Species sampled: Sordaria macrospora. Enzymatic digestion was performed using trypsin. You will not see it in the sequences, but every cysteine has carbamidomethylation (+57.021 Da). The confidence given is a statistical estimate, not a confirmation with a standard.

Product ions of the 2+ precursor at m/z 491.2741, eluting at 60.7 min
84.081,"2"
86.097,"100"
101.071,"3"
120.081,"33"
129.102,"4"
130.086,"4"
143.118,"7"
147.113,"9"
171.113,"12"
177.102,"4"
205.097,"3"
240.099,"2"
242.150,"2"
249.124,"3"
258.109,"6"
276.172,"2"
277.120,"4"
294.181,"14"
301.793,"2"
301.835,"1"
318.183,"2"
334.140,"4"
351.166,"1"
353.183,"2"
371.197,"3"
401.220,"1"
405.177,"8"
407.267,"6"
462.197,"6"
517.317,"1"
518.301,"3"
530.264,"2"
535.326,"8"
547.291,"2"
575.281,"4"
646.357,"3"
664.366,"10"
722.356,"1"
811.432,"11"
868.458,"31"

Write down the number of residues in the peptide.
Number of residues: 8.

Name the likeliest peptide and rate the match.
{"LGFEQIFK": "very high"}

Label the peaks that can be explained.
  86.097 immonium L/I
  120.081 immonium F
  868.458 y7
  294.181 y2
  171.113 b2
  811.432 y6
  664.366 y5
  147.113 y1
  535.326 y4
  405.177 int(FEQ)
  143.118 a2
  407.267 y3
  258.109 int(EQ)
  462.197 int(GFEQ)
  129.102 y1-H2O
  130.086 y1-NH3
  334.140 int(GFE)
  177.102 int(GF-CO)
  277.120 int(FE)
  575.281 b5
  518.301 y4-NH3
  205.097 int(GF)
  646.357 y5-H2O
  249.124 int(FE-CO)
  101.071 immonium Q
  276.172 y2-H2O
  84.081 immonium K-NH3
  240.099 int(EQ-H2O)
  547.291 a5
  318.183 b3
  242.150 int(QI)

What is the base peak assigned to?
The peak at m/z 86.097 is assigned to immonium L/I, which represents the immonium ion of leucine or isoleucine.

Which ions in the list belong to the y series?
y1, y2, y3, y4, y5, y6 and y7.

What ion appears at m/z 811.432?
Identity of m/z 811.432: y6 - the last 6 residues (FEQIFK), charge 1+.

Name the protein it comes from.
Glutamate dehydrogenase (SMACR_07546, A0A8S9A0U9), residues 95 to 102.